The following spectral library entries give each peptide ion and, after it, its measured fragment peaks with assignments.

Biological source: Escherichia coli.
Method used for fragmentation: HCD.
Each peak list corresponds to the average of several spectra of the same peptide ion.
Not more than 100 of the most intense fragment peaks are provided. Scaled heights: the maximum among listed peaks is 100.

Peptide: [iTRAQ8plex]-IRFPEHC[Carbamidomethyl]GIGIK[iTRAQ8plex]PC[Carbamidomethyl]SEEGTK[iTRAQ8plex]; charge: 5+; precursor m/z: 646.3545
> 102.056 13 "imm. E"
> 110.072 100 "imm. H"
> 129.103 10
> 133.044 23 "imm. C(cam)"
> 136.077 18
> 139.087 20
> 141.094 13
> 141.104 18
> 143.101 35
> 143.111 6
> 145.101 29
> 145.111 24
> 147.109 31
> 149.117 17
> 153.110 12
> 157.098 10
> 159.105 10
> 160.089 7
> 161.112 13
> 162.096 9
> 163.100 15
> 163.113 17
> 165.119 13
> 166.103 34
> 167.082 6
> 170.101 7
> 175.121 9
> 188.111 7
> 201.184 86
> 203.185 22
> 205.192 24
> 217.083 5
> 218.061 6
> 219.195 75
> 221.195 22
> 223.202 19
> 230.097 25
> 231.190 10
> 254.115 8
> 258.092 35
> 276.686 8 "y2^2+"
> 296.192 6 "y3-18^2+"
> 305.212 42 "y3^2+"
> 323.222 25
> 345.125 10 "int(PC[Carbamidomethyl]S)"
> 385.229 7
> 388.287 12
> 404.235 14
> 404.289 16
> 404.562 8
> 406.225 7
> 415.558 6 "b7^3+"
> 418.297 16 "b1"
> 434.564 21 "b8^3+"
> 451.318 64 "y1"
> 456.168 7
> 458.239 5
> 460.290 10
> 461.304 14
> 462.928 21
> 463.273 17
> 463.595 10
> 474.173 11 "int(PC[Carbamidomethyl]SE)"
> 474.286 28 "b5^2+"
> 491.279 14 "b10^3+"
> 491.601 9
> 517.379 6
> 528.833 13
> 542.831 34 "b6^2+"
> 552.368 18 "y2"
> 574.395 6 "b2"
> 577.328 8
> 588.420 7
> 603.416 11 "int(GIK[iTRAQ8plex])"
> 605.396 16
> 605.857 7
> 606.332 7
> 608.853 10
> 609.397 28 "y3"
> 622.851 13 "b7^2+"
> 651.363 37 "b8^2+"
> 663.731 10
> 664.085 9
> 672.733 6
> 673.083 47 "b12^3+"
> 687.476 9
> 693.911 17
> 707.909 14 "b9^2+"
> 720.445 7 "y4-18"
> 736.422 40 "b10^2+"
> 738.453 14 "y4"
> 778.969 8
> 792.969 11 "b11^2+"
> 801.481 6 "b4-17"
> 888.594 5
> 947.603 14 "b5"
> 954.549 7 "y6"
> 987.672 6
> 1084.673 7 "b6"
> 1211.645 9 "y8"
Estimated confidence: near certain, 99%

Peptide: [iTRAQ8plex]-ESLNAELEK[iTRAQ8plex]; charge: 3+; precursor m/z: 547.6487
> 101.072 7
> 101.089 4
> 102.056 45 "imm. E"
> 104.054 7
> 110.072 100
> 129.103 15
> 130.087 7
> 136.077 13
> 139.087 18
> 141.067 4
> 141.094 13
> 141.103 17
> 143.102 26
> 143.111 9
> 145.101 32
> 145.111 15
> 147.109 25
> 149.117 18
> 153.109 26
> 155.082 4
> 157.098 12
> 158.082 7
> 158.094 10
> 159.093 5
> 159.105 8
> 160.088 7
> 161.111 12
> 162.095 8
> 163.099 18
> 163.112 20
> 165.119 13
> 166.103 31
> 167.094 4
> 169.062 4
> 170.101 4
> 173.093 5
> 173.129 8
> 175.120 21
> 183.114 6
> 186.089 8
> 187.127 7
> 188.112 8
> 197.130 8
> 201.088 10
> 201.107 7
> 201.125 8
> 201.184 93
> 203.185 24
> 205.192 28
> 211.109 4
> 215.122 10
> 215.141 12
> 219.194 88
> 221.195 21
> 223.202 26
> 226.120 5
> 228.135 5
> 229.119 5
> 233.133 12
> 243.136 6
> 257.095 5
> 258.146 5
> 259.095 39
> 261.102 15
> 280.168 7
> 284.181 11
> 305.211 33 "cleaved tag"
> 315.169 4 "int(SLN)"
> 323.222 34
> 344.166 6
> 374.711 3
> 376.247 7
> 388.289 6
> 404.281 9
> 406.258 4 "a1"
> 410.230 17
> 418.298 3
> 434.255 45 "b1"
> 440.282 12
> 450.316 5
> 451.318 88 "y1"
> 452.328 10 "y1 isotope"
> 461.304 8
> 493.293 4 "a2"
> 503.277 21 "b2-18"
> 521.288 38 "b2"
> 530.364 6
> 562.351 16 "y2-18"
> 580.362 37 "y2"
> 606.380 8 "a3"
> 616.363 9 "b3-18"
> 634.372 24 "b3"
> 693.450 21 "y3"
> 720.422 4 "a4"
> 748.416 43 "b4"
> 791.455 5 "a5"
> 819.454 22 "b5"
> 822.488 5 "y4"
> 931.469 5 "b6-17"
> 948.497 26 "b6"
Estimated confidence: near certain, 99%